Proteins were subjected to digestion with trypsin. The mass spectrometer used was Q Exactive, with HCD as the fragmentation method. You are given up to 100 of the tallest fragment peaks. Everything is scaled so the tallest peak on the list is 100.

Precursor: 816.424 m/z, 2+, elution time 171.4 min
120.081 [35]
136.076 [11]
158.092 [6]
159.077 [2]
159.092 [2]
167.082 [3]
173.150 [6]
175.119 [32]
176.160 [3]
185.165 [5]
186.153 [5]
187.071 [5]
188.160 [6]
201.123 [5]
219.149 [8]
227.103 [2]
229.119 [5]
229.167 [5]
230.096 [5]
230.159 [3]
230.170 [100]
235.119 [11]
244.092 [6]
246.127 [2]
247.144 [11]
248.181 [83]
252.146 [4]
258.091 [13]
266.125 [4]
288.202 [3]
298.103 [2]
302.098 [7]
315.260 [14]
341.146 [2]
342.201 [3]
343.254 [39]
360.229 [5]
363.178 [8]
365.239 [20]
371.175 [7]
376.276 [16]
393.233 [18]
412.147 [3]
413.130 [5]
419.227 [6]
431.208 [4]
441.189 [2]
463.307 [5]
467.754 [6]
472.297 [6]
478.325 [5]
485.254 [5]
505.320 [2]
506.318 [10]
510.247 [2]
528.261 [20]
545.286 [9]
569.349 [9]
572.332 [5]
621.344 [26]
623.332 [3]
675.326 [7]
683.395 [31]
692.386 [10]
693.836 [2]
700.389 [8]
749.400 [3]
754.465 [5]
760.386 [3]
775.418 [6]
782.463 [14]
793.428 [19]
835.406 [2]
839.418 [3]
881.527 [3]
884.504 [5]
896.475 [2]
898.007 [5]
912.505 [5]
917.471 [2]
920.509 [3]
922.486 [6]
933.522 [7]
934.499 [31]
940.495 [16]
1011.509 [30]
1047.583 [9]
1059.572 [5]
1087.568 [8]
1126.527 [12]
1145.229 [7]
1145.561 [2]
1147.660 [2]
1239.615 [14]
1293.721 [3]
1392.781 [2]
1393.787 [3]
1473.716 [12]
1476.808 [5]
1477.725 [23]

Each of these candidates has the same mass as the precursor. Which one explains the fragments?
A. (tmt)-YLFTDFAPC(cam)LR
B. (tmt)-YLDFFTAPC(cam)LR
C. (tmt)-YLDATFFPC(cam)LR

C

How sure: 99%
Peaks accounted for:
  230.170 whole tag
  120.081 F immonium
  175.119 y1
  1011.509 y8
  621.344 b3
  528.261 y4-17
  365.239 a1
  793.428 b5
  393.233 b1
  940.495 b6
  1239.615 y10
  1126.527 y9
  136.076 Y immonium
  692.386 b4
  506.318 b2
  545.286 y4
  1087.568 b7
  371.175 internal PC(cam)L
  675.326 y5-17
  922.486 b6-18
  775.418 b5-18
  158.092 y1-17
  912.505 a6
  1059.572 a7
  478.325 a2
  431.208 y3-17
  288.202 y2
  839.418 y6